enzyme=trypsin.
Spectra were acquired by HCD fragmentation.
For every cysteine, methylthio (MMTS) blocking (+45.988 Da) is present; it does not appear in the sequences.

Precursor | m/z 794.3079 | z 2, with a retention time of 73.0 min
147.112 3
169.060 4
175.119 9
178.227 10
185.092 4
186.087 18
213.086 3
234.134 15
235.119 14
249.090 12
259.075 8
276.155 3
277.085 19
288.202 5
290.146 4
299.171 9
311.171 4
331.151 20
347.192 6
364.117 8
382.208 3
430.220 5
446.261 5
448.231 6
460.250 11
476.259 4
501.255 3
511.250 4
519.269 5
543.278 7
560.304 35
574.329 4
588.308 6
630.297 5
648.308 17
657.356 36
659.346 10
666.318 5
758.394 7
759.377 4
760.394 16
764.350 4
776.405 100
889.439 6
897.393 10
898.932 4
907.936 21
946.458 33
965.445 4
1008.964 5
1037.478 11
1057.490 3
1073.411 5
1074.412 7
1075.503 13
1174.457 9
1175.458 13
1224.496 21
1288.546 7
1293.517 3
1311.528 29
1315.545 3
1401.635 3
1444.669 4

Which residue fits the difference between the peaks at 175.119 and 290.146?
Observed difference: 115.027. Matching residue: aspartate (D). Residue mass: 115.027.

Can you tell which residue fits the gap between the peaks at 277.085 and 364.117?
For a gap of 87.032, the match is serine (S), with residue mass 87.032.

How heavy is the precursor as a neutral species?
(m/z − 1.00728) × 2 = 1586.601 Da.

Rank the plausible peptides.
M(+15.99)ESCEGETAQGLDR 0.99

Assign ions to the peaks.
175.119	y1
213.086	b2-CH4SO
249.090	a2
259.075	b2-H2O
277.085	b2
290.146	y2
299.171	internal QGL
364.117	b3
460.250	y4
588.308	y5
659.346	y6
760.394	y7
889.439	y8
946.458	y9
1057.490	y10-H2O
1075.503	y10
1224.496	y11
1293.517	y12-H2O
1311.528	y12

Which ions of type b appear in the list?
b2 and b3.

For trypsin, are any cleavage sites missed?
There are none.

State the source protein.
MKIAA3013 protein (Scaf11, Q6ZPE9), residues 639 to 652.